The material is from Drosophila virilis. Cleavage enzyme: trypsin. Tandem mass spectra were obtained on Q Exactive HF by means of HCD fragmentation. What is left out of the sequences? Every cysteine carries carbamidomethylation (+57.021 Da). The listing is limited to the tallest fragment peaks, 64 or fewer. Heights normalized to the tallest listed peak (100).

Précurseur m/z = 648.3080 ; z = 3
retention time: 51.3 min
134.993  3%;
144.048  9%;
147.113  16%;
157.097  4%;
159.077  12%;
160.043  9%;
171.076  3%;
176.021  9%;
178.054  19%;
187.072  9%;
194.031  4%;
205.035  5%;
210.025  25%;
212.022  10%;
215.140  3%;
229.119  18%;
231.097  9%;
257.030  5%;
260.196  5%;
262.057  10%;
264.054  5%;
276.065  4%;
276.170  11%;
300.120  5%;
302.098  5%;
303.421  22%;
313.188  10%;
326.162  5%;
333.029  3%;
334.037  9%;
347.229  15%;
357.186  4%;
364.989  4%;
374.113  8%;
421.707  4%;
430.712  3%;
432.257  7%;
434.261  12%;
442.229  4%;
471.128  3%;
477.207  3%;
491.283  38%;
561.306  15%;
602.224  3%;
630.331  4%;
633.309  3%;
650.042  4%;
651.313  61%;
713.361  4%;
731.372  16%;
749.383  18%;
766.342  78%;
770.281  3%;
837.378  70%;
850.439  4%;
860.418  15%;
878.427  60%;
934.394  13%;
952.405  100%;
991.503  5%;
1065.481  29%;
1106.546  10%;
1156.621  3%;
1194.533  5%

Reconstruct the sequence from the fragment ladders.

Since the precursor at m/z 648.3080 has charge 3+, its neutral mass is 1941.902 Da.

From the C-terminus, the y series, with water plus one proton (19.018) as its origin:
y1 147.113: +128.095 = K
y2 260.196: +113.083 = L/I
y3 347.229: +87.033 = S
y4 434.261: +87.032 = S
y5 491.283: +57.022 = G
y6 651.313: +160.030 = C(+57.02)
y7 766.342: +115.029 = D
y8 837.378: +71.036 = A
y9 952.405: +115.027 = D
y10 1065.481: +113.076 = L/I
y11 1194.533: +129.052 = E
MH+ - last y ion: 748.38 = a gap of unknown composition

b series, read from the N-terminus, starting from a proton (1.007):
b2 276.170: +275.163 = perhaps F + K (order unknown)
b(n) 432.257: +156.087 = perhaps R, or G + V (order unknown)
b(n) 561.306: +129.049 = E
b(n) 749.383: +188.077 = perhaps G + M, or S + T (order unknown)
b(n) 878.427: +129.044 = E
b(n) 991.503: +113.076 = L/I
b(n) 1106.546: +115.043 = D

These singly charged ions give only part of the sequence: [275.163 Da][156.087 Da]E[188.077 Da]ELDADCGSSLK. L stands for leucine or isoleucine, which have the same mass.

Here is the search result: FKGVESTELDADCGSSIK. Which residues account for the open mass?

275.163: FK, 275.163 by calculation
156.087: GV, 156.090 by calculation
188.077: ST, 188.080 by calculation
The peptide's calculated mass is 1941.899 Da.

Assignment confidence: 99%
Labelled peaks:
147.113 → y1
260.196 → y2
347.229 → y3
434.261 → y4
491.283 → y5
651.313 → y6
326.162 → y6++
766.342 → y7
837.378 → y8
952.405 → y9
1065.481 → y10
1194.533 → y11
276.170 → b2
432.257 → b4
561.306 → b5
749.383 → b7
878.427 → b8
991.503 → b9
1106.546 → b10
633.309 → y6-H2O
934.394 → y9-H2O
630.331 → b6-H2O
731.372 → b7-H2O
860.418 → b8-H2O
430.712 → b8-H2O++
157.097 → GV internal
159.077 → DA-CO internal
187.072 → DA internal
229.119 → VE internal
231.097 → TE internal
276.065 → DC internal
302.098 → DAD internal